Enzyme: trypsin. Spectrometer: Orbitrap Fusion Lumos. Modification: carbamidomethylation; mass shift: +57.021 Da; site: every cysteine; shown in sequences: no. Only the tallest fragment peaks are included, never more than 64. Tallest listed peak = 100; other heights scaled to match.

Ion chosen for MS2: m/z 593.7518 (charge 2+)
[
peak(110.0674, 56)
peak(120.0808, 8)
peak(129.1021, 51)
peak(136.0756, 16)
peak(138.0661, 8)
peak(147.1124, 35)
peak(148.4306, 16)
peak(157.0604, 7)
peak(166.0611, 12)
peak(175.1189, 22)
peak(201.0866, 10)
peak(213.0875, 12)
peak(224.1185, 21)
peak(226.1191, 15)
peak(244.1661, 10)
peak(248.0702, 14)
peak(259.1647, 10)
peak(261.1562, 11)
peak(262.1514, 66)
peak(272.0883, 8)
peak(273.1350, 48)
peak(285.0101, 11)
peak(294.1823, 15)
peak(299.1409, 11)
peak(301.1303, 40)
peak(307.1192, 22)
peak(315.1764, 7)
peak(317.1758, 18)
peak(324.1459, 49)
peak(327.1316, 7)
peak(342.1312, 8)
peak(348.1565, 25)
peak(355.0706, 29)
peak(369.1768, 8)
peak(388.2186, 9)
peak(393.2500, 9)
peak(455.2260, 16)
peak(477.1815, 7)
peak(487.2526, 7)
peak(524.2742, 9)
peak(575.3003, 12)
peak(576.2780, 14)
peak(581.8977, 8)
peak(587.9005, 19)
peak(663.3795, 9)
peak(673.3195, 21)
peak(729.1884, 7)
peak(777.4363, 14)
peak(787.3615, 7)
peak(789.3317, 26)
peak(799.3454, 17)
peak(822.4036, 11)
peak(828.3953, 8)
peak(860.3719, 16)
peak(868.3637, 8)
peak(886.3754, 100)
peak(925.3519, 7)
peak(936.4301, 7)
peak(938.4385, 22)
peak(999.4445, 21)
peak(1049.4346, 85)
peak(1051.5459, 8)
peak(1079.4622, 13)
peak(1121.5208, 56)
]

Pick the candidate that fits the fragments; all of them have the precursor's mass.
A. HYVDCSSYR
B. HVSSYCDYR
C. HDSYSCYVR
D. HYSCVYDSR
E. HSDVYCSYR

Option D: HYSCVYDSR.

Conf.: confident, 99%
Interpreted peaks:
136.0756: imm. Y
175.1189: y1
262.1514: y2
273.1350: a2
301.1303: b2
799.3454: y6
868.3637: y7-H2O
886.3754: y7
925.3519: b7
1049.4346: y8